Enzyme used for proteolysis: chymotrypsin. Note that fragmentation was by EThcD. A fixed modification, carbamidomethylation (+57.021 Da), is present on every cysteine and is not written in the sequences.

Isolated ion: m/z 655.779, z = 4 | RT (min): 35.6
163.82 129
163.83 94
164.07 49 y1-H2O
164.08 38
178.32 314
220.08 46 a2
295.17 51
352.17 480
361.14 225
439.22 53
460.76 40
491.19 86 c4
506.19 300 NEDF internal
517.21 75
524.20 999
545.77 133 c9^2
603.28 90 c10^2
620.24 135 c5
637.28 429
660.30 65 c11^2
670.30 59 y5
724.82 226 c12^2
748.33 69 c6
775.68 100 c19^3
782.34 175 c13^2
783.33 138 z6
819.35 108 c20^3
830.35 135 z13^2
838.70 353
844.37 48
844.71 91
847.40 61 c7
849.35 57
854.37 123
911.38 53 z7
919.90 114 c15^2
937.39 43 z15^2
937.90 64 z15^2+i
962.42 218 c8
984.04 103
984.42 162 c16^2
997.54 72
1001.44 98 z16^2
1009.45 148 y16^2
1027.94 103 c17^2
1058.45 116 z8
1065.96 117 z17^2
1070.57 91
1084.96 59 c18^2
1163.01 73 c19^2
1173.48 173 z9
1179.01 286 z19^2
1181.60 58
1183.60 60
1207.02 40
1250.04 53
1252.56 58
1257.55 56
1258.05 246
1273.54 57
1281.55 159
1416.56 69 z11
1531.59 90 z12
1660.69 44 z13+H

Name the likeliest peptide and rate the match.
CSEPEKVDKDNEDFQESNRMY - 0.99

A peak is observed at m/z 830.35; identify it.
The ion observed at m/z 830.35 is z13^2. It represents the last 13 residues (KDNEDFQESNRMY), charge 2+.